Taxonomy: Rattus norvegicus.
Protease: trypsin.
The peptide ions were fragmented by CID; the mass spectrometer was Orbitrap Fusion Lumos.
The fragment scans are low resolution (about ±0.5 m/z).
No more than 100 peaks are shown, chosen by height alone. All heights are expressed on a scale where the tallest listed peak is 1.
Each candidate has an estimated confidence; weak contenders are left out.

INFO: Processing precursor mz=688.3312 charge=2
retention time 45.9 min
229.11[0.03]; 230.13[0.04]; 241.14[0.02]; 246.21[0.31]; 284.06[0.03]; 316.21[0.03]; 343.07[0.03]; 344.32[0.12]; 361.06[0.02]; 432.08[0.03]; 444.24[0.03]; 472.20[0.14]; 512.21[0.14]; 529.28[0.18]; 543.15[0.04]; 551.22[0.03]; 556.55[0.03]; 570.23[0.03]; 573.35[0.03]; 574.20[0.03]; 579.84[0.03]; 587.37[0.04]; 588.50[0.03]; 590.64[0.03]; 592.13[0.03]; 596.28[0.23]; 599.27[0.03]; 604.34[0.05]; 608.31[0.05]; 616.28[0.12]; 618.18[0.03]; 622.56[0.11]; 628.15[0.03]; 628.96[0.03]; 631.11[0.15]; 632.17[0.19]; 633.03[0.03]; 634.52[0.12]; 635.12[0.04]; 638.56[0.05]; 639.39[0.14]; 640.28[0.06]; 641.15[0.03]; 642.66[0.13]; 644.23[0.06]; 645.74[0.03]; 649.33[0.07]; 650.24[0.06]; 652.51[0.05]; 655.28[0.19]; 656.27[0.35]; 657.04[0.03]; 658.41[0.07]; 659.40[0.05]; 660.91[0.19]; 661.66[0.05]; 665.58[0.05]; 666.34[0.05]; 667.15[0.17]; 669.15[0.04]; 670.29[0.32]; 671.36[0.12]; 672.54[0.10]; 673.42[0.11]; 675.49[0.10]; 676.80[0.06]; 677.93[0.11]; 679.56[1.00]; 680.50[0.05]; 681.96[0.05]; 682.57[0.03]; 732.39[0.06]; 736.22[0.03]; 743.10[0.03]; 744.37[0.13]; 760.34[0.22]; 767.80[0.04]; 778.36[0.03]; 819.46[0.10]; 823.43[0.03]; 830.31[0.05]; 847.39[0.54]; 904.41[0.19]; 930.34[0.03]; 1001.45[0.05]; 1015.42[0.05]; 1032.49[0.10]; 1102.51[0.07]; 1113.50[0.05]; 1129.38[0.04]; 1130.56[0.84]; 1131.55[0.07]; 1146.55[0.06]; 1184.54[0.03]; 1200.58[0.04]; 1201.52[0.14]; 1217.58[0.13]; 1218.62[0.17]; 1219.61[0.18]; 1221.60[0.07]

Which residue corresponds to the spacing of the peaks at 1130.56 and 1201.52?
Difference 70.96, in line with alanine (A) (residue mass 71.04).

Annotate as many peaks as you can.
y2 +AR at 246.21, y5 +PGE at 529.28, y6 +S at 616.28, y8 +GA at 744.37, y9 +C[Carbamidomethyl] at 904.41, y10 +Q at 1032.49, b2 +[TMT6plex]-NQ at 472.20, b3 +C[Carbamidomethyl] at 632.17, b5 +GA at 760.34, b6 +S at 847.39, b8 +PG at 1001.45, b9 +E at 1130.56, b10 +A at 1201.52, y2-NH3 at 229.11, y5-NH3 at 512.21, y6-NH3 at 599.27, y7-NH3 at 670.29, y10-NH3 at 1015.42, b6-NH3 at 830.31, b9-NH3 at 1113.50, b10-NH3 at 1184.54, a1 at 316.21, a2 at 444.24, a3 at 604.34, a5 at 732.39, a9 at 1102.51, b1 or y7++ at 344.32, prec-H2O++ at 679.56, b3 isotope at 633.03, b9 isotope at 1131.55

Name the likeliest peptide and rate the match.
{"[TMT6plex]-NQC[Carbamidomethyl]GASPGEAR": 0.99}

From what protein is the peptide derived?
N-acetylglutamate synthase (Nags, D4A904), residues 161 to 171.